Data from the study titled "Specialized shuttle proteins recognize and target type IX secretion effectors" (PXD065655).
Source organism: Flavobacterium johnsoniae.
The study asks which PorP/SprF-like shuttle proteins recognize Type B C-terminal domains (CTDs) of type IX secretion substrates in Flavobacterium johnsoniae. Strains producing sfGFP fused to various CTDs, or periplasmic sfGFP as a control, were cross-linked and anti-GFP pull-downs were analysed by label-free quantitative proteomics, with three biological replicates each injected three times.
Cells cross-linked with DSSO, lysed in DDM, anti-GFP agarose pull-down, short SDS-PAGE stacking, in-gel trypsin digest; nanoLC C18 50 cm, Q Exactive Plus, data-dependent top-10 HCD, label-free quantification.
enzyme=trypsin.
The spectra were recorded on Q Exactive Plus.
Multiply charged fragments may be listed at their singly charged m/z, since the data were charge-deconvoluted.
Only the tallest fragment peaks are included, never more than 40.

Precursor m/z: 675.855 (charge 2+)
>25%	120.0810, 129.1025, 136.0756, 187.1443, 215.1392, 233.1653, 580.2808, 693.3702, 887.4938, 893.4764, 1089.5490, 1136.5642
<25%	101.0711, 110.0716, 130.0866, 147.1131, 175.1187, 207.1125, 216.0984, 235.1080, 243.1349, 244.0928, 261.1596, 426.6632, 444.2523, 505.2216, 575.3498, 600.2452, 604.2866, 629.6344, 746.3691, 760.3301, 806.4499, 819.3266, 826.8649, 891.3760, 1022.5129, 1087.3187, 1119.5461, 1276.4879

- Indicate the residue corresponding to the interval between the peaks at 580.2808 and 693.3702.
  The residue mass of leucine or isoleucine (L/I) is 113.0841, which matches the gap of 113.0894.

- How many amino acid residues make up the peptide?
  11 residues long.

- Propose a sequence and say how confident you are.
  TINESLLNQYR
ID confidence: 0.99

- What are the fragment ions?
  187.1443 a2+; 1136.5642 y9+; 215.1392 b2+; 893.4764 y7+; 136.0756 imm. Y; 693.3702 y5+; 580.2808 y4+; 244.0928 internal-NE; 175.1187 y1+; 806.4499 y6+; 1119.5461 y9-NH3+; 1022.5129 y8+; 101.0711 imm. Q; 216.0984 internal-NE-CO

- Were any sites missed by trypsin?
  No, none.